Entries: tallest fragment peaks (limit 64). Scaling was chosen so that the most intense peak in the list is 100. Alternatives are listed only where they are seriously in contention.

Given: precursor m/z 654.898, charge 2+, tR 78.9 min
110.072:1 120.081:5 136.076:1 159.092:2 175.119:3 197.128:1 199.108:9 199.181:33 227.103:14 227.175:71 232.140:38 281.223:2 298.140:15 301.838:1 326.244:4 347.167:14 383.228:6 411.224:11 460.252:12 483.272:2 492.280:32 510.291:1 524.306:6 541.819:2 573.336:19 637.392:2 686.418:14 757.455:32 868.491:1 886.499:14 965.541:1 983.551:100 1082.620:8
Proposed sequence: LLVPEAIILN(+0.98)GR [99%]
Mods: deamidation on N10
Chemical formula: C60H105N15O17
Theoretical neutral mass: 1307.7813 Da
Intensity explained: 96%
Bonds covered: 10 of 11
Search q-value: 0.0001
From protein: CNH domain-containing protein (SMACR_04462, A0A8S9A021)
Protein's organism: Sordaria macrospora
Neutral mass: 1307.781 Da
Order not fixed by the main ion series: none
Marked peaks:
mz,ion
175.119,y1
232.140,y2
347.167,y3
460.252,y4
573.336,y5
686.418,y6
757.455,y7
886.499,y8
983.551,y9
492.280,y9^2
1082.620,y10
541.819,y10^2
227.175,b2
326.244,b3
868.491,y8-18
965.541,y9-18
483.272,y9-18^2
199.181,a2
197.128,internal VP
199.108,internal PE-28
227.103,internal PE
298.140,internal PEA
411.224,internal PEAI
524.306,internal PEAII
637.392,internal PEAIIL

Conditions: Sample organism: Sordaria macrospora. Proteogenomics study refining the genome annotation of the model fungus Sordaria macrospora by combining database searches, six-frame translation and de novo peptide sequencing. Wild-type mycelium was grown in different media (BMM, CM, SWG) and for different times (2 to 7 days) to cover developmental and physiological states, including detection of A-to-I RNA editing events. Experimental condition: strain: R19027 (wild type); genotype: wild type; genome: PRJNA391581; material: mycelium; time: 7 days; medium: BMM liquid medium; method: trypsin digestion, pH 8. Proteolysis: trypsin.